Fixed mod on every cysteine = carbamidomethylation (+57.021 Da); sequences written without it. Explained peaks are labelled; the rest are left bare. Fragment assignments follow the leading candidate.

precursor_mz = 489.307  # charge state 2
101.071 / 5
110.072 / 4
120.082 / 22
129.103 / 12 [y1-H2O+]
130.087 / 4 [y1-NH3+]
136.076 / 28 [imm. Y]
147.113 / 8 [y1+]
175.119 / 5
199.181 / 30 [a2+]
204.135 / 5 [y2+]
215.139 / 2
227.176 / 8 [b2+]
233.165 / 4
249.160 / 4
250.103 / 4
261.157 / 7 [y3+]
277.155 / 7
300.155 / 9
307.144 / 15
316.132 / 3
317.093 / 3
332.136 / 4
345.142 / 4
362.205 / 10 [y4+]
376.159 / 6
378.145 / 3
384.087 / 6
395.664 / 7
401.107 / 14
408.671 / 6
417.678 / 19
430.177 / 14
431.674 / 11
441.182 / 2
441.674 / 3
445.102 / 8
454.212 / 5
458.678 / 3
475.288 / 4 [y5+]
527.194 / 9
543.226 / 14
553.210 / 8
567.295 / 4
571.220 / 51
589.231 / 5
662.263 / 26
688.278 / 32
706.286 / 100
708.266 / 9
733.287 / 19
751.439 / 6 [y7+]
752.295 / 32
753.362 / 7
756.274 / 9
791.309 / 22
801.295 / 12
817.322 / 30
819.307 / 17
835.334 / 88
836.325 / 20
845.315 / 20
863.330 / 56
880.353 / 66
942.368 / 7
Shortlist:
1. LLYLITGGK, 0.90
Modifications: none; Share of listed intensity explained: 12%; Cleavages seen: 6 of 8; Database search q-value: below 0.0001; Residues whose order the peaks leave open: Y3-L4

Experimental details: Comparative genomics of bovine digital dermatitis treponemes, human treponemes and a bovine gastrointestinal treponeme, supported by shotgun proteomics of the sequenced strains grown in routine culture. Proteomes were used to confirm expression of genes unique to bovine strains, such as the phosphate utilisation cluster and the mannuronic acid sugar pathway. enzyme=trypsin. Instrument: Q Exactive.